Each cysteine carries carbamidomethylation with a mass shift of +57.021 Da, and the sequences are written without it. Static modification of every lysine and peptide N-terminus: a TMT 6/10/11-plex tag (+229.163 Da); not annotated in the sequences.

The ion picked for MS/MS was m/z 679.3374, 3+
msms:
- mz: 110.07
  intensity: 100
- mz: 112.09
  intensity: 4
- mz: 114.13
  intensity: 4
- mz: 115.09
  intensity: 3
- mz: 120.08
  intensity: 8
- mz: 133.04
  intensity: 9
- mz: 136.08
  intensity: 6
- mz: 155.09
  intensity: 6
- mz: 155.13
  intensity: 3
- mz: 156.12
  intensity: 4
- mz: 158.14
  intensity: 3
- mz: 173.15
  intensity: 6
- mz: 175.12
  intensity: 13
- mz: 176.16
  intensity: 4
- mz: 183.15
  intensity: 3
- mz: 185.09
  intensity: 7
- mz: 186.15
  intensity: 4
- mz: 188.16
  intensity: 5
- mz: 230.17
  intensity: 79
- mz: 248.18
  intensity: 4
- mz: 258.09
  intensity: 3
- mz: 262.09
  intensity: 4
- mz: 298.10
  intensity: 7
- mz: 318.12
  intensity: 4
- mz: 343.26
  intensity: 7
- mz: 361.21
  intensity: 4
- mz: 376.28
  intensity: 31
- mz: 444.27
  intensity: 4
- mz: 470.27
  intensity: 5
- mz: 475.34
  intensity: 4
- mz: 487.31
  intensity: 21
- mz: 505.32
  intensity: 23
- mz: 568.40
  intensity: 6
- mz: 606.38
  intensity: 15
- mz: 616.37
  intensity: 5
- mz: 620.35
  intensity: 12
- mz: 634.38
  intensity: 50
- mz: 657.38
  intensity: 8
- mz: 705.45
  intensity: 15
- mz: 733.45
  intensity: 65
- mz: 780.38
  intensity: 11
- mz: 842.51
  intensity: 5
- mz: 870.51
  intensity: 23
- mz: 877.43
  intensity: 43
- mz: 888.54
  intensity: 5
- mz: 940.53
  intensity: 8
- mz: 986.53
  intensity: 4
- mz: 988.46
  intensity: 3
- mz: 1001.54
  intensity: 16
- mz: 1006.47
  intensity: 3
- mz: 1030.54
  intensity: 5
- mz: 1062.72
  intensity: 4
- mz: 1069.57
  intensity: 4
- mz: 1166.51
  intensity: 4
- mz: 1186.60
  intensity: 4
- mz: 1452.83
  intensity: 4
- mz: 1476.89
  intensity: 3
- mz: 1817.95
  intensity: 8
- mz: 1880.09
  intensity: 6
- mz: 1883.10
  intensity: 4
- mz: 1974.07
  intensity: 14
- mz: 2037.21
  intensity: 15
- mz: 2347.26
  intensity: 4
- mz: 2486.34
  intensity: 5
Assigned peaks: y1 (376.28); y2 (505.32); y3 (620.35); y4 (780.38); y5 (877.43); y6 (1006.47); y7 (1166.51); b1 (343.26); b3 (487.31); b4 (634.38); b5 (733.45); b6 (870.51); b7 (1030.54); y6-H2O (988.46); b4-H2O (616.37); a4 (606.38); a5 (705.45); a6 (842.51); internal PC (258.09); internal HC (298.10); Imm-H (110.07); Imm-F (120.08); Imm-C(cam) (133.04); cleaved tag (230.17)
Interpretation: LGSFVHCEPCDEK
Chance of being right: 99%
Formula: C82[13C]8H140N20[15N]2O27S2
Calculated monoisotopic mass: 2034.9909 Da
Share of listed intensity explained: 71%
Backbone bonds with an ion: 11 of 12
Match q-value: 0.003
Source protein: Insulin-like growth factor-binding protein 5 (IGFBP5, P24593)
Protein positions: 21-33
Protein's organism: Homo sapiens
Residues the ladder does not order: G2-S3

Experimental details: Organism of origin: Homo sapiens. Recorded for this sample: strain: iPSC line with NKX2-1 GFP and SFTPC tdTomato reporters; material: iPSC-derived alveolar epithelial type 2 cells; genotype: doxycycline-inducible KRAS G12D in AAVS1; extract: whole proteome; tmt mix: doxycycline vs vehicle. Protein digestion was performed with trypsin. Acquisition instrument: Q Exactive HF-X. Charge deconvolution was applied to those fragments whose charge was readable.